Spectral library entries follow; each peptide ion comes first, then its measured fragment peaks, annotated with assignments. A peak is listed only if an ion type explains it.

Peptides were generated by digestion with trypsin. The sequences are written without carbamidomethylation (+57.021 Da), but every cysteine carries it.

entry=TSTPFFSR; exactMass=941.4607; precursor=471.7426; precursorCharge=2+
# mass;I(rel);Ion
245.1229;47;y(2)-NH3
409.2182;240;y(3)
539.2514;41;y(4)-NH3
556.2834;382;y(4)
635.3264;32;y(5)-H2O
636.3058;38;y(5)-NH3
653.3330;1000;y(5)
736.3777;19;y(6)-H2O
737.3505;14;y(6)-NH3
754.3804;70;y(6)
841.4103;60;y(7)
$$$$
How sure: 99%